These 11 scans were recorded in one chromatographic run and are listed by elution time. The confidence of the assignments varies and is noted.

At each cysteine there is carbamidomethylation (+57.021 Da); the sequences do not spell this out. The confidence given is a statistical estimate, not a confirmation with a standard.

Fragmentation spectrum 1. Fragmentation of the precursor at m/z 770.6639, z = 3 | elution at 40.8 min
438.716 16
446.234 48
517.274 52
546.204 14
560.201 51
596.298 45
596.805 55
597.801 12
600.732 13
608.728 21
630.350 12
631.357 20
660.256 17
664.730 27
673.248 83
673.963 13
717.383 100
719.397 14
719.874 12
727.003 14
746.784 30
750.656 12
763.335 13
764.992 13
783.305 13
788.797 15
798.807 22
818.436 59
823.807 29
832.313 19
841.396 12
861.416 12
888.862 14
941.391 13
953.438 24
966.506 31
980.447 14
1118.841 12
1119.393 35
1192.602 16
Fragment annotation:
| m/z | ion |
|---|---|
| 446.234 | y4 |
| 517.274 | y5 |
| 630.350 | y6 |
| 717.383 | y7 |
| 818.436 | y8 |
| 596.298 | y11^2 |
| 953.438 | y17^2 |
| 1119.393 | b9 |
| 560.201 | b9^2 |
| 608.728 | b10^2 |
| 673.248 | b11^2 |
| 746.784 | b12^2 |
| 664.730 | b11-NH3^2 |
| 788.797 | b13-NH3^2 |
| 832.313 | b14-NH3^2 |
| 888.862 | b15-NH3^2 |
| 764.992 | parent-NH3^3 |
Proposed peptide: DCEGEREENPEFTSLAVGDR
Probability correct: 90%
Protein's organism: Homo sapiens

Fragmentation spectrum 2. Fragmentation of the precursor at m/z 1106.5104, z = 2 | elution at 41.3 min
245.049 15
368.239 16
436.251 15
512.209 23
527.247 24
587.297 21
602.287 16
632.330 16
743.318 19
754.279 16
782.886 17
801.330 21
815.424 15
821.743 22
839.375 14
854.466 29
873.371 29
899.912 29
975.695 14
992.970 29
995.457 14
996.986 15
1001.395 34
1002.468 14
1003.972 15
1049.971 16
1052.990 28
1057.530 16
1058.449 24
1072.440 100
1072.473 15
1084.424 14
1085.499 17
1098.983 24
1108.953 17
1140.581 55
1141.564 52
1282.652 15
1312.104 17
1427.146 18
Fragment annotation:
| m/z | ion |
|---|---|
| 1140.581 | y12 |
| 1282.652 | y14 |
| 899.912 | y18^2 |
| 801.330 | b8 |
| 1001.395 | b10 |
| 1072.440 | b11 |
Proposed peptide: EAAAAEEEEAAPGAEGGVFPGPR
Probability correct: 60%

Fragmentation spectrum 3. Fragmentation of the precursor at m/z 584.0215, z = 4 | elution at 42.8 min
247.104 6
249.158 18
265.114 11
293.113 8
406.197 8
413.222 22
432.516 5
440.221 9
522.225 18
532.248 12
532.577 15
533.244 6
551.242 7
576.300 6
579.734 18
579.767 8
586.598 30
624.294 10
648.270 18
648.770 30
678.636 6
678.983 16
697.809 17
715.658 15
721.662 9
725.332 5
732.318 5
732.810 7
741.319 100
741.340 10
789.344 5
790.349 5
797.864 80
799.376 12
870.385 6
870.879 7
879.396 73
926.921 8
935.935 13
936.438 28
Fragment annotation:
| m/z | ion |
|---|---|
| 413.222 | y3 |
| 799.376 | y6 |
| 522.225 | y8^2 |
| 579.734 | y9^2 |
| 648.270 | y10^2 |
| 432.516 | y10^3 |
| 697.809 | y11^2 |
| 741.319 | y12^2 |
| 797.864 | y13^2 |
| 532.248 | y13^3 |
| 879.396 | y14^2 |
| 586.598 | y14^3 |
| 935.935 | y15^2 |
| 624.294 | y15^3 |
| 678.636 | y16^3 |
| 721.662 | y17^3 |
| 576.300 | b5 |
| 732.318 | y12-H2O^2 |
| 732.810 | y12-NH3^2 |
| 789.344 | y13-NH3^2 |
| 870.385 | y14-H2O^2 |
| 870.879 | y14-NH3^2 |
| 926.921 | y15-H2O^2 |
| 579.767 | parent-NH3^4 |
| 293.113 | internal EY |
| 406.197 | internal LEY |
| 936.438 | y15^2 M+1 |
Proposed peptide: GLEYLYLSVHDEDRDDHTR
Probability correct: 99%
Protein's organism: Homo sapiens

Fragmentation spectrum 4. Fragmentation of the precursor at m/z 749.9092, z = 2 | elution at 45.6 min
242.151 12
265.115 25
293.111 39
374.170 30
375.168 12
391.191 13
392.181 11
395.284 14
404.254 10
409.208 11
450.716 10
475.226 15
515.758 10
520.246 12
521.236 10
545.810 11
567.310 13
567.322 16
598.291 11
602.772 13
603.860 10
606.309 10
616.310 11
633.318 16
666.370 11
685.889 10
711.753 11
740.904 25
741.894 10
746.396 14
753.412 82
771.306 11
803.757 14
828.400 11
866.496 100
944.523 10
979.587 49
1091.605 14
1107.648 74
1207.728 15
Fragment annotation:
| m/z | ion |
|---|---|
| 404.254 | y3 |
| 567.310 | y4 |
| 666.370 | y5 |
| 753.412 | y6 |
| 866.496 | y7 |
| 979.587 | y8 |
| 1107.648 | y9 |
| 603.860 | y10^2 |
| 293.111 | b2 |
| 392.181 | b3 |
| 520.246 | b4 |
| 633.318 | b5 |
| 746.396 | b6 |
| 545.810 | y9-NH3^2 |
| 374.170 | b3-H2O |
| 265.115 | a2 |
| 740.904 | parent-H2O^2 |
| 242.151 | internal QL |
Proposed peptide: EYVQLISVYEKK
Probability correct: 99%
Protein's organism: Homo sapiens

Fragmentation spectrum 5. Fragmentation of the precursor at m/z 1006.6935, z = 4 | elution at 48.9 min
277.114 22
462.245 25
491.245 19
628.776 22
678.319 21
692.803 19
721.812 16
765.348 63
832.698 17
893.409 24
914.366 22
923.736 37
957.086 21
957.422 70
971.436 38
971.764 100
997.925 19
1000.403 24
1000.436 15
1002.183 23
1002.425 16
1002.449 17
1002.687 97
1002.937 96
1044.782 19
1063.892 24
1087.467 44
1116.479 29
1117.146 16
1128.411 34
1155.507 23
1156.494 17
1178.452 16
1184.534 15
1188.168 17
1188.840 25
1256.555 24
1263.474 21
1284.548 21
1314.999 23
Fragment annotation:
| m/z | ion |
|---|---|
| 462.245 | y3 |
| 678.319 | y5 |
| 765.348 | y6 |
| 893.409 | y7 |
| 1155.507 | y9 |
| 1256.555 | y10 |
| 628.776 | y10^2 |
| 692.803 | b11^2 |
| 1184.534 | b20^2 |
| 832.698 | b21^3 |
| 957.086 | b25^3 |
| 1188.168 | b31^3 |
| 1002.937 | b17-H2O^2 |
| 1002.183 | parent-H2O^4 |
| 1002.425 | parent-NH3^4 |
| 957.422 | b25^3 M+1 |
Proposed peptide: M[Oxidation]TVSHLWFDNHIHTADTTEDQSGQTFDQSSETWR
Probability correct: 90%
Protein's organism: Homo sapiens

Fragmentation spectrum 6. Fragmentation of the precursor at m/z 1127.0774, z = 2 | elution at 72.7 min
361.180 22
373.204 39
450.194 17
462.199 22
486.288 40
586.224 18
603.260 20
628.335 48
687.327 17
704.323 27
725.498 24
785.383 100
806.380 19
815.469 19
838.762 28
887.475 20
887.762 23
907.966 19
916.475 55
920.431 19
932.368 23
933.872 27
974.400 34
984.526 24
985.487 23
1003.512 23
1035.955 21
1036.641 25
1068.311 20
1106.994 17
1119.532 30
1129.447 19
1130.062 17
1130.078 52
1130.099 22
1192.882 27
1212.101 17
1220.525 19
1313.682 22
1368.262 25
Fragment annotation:
| m/z | ion |
|---|---|
| 373.204 | y3 |
| 486.288 | y4 |
| 1036.641 | y10 |
| 462.199 | b4 |
| 974.400 | b8 |
| 887.475 | y16-H2O^2 |
Proposed peptide: SLCTYFSDKDPGGLLLLPEK
Probability correct: 90%
Protein's organism: Homo sapiens

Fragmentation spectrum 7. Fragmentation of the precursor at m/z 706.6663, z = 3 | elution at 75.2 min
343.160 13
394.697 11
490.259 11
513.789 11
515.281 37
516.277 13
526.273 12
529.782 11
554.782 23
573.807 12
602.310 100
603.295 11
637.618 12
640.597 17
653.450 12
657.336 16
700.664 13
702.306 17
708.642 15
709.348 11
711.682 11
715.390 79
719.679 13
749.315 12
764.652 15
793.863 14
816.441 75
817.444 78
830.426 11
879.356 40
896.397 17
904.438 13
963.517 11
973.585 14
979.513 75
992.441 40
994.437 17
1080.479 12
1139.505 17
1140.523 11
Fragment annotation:
| m/z | ion |
|---|---|
| 515.281 | y5 |
| 602.310 | y6 |
| 715.390 | y7 |
| 816.441 | y8 |
| 979.513 | y9 |
| 490.259 | y9^2 |
| 879.356 | b7 |
| 992.441 | b8 |
| 1139.505 | b9 |
| 702.306 | b11^2 |
| 554.782 | y10-H2O^2 |
| 793.863 | b13-NH3^2 |
| 700.664 | parent-H2O^3 |
| 749.315 | internal PMYDEI |
| 817.444 | y8 M+1 |
Proposed peptide: DKPMYDEIFYTLSPVDGK
Probability correct: 90%
Protein's organism: Homo sapiens

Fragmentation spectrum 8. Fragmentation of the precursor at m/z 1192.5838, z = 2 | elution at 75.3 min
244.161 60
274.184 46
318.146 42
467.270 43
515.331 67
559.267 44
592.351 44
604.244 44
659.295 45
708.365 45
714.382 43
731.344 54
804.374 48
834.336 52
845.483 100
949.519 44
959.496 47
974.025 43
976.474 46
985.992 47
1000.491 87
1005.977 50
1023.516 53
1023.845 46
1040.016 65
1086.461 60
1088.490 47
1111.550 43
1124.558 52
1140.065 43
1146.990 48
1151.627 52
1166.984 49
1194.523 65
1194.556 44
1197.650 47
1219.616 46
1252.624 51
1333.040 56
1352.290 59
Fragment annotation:
| m/z | ion |
|---|---|
| 515.331 | y4 |
| 834.336 | b7 |
Proposed peptide: CLDTSQELSGAFSPSAAFVLQR
Probability correct: 60%

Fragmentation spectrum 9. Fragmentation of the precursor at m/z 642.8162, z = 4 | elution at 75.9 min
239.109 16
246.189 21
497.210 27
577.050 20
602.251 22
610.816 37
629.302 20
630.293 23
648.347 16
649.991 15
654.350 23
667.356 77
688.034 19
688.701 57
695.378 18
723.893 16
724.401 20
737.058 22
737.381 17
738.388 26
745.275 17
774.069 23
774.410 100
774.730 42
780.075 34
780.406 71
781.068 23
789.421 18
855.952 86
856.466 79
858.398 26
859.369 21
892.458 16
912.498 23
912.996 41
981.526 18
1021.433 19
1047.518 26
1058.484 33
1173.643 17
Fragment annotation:
| m/z | ion |
|---|---|
| 610.816 | y10^2 |
| 667.356 | y11^2 |
| 723.893 | y12^2 |
| 774.410 | y13^2 |
| 855.952 | y14^2 |
| 912.498 | y15^2 |
| 654.350 | y16^3 |
| 688.034 | y17^3 |
| 737.058 | y18^3 |
| 780.075 | y19^3 |
| 745.275 | b6 |
| 1021.433 | b8 |
| 724.401 | y12^2 M+1 |
| 780.406 | y19^3 M+1 |
| 912.996 | y15^2 M+1 |
Proposed peptide: DDEFTHLYTLIVRPDNTYEVK
Probability correct: 99%
Protein's organism: Homo sapiens

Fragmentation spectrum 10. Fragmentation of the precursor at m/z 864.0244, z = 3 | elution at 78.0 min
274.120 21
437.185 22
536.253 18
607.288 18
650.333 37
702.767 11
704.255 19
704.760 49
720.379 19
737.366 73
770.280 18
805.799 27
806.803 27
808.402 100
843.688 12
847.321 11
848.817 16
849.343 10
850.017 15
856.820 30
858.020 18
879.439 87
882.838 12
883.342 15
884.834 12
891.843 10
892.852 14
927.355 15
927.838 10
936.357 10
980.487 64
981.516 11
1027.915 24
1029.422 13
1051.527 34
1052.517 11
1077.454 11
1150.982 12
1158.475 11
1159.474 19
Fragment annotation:
| m/z | ion |
|---|---|
| 437.185 | y3 |
| 883.342 | y16^2 |
| 1029.422 | b9 |
| 1077.454 | b20^2 |
| 1158.475 | y11-NH3 |
| 858.020 | parent-H2O^3 |
Proposed peptide: NTYQGFNGM[Oxidation]DRDYGPGSYGGM[Oxidation]DR
Probability correct: 45%

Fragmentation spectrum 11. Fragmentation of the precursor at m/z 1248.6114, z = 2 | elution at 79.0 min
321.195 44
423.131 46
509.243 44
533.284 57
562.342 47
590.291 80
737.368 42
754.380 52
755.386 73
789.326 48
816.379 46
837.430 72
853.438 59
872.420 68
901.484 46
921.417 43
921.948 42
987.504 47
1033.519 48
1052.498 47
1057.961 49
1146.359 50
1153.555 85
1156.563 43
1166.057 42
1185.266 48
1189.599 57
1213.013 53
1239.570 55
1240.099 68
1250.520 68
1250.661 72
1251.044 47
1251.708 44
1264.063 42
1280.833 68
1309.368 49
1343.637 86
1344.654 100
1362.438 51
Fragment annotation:
| m/z | ion |
|---|---|
| 533.284 | y4 |
| 987.504 | y8 |
| 1343.637 | y12 |
| 754.380 | b6 |
| 1153.555 | b10 |
| 1166.057 | y21-H2O^2 |
| 737.368 | b6-NH3 |
| 1240.099 | parent-NH3^2 |
Proposed peptide: FFVNFVVGQDPGSDVAFHFNPR
Probability correct: 60%

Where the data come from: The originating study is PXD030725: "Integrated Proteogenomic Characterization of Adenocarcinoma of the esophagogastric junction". The origin of the sample is Homo sapiens. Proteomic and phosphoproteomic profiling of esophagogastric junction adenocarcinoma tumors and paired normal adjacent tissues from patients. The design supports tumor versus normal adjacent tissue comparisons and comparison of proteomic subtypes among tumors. The sample: material: esophagogastric junction tissue. Protein cleavage by trypsin. What were the spectra measured on? autoflex.